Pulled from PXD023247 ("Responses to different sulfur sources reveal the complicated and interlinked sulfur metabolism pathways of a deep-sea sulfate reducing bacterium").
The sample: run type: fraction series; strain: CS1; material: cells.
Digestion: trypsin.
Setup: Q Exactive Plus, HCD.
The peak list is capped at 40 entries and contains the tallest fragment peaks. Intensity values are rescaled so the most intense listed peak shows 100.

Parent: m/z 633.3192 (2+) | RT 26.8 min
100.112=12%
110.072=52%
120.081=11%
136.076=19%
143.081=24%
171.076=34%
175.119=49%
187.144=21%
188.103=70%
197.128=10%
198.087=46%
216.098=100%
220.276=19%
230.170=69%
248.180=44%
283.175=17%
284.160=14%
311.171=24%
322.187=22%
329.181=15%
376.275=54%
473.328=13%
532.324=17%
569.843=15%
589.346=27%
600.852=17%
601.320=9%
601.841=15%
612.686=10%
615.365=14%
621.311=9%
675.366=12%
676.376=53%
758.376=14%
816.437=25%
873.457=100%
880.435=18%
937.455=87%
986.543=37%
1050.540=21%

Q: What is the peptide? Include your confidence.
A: NTLGGM(+15.99)SGPLFR
Reliability: 99%
Other contenders: none

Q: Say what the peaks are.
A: 120.08 = immonium F; 175.12 = y1; 188.10 = a2; 198.09 = b2-H2O; 216.10 = b2; 311.17 = b3-H2O; 322.19 = y2; 329.18 = b3; 532.32 = y4; 589.35 = y5; 601.32 = precursor-CH4SO++; 676.38 = y6; 816.44 = y8-CH4SO; 873.46 = y9-CH4SO; 880.44 = y8; 937.46 = y9; 986.54 = y10-CH4SO; 1050.54 = y10

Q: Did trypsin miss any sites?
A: No site was missed.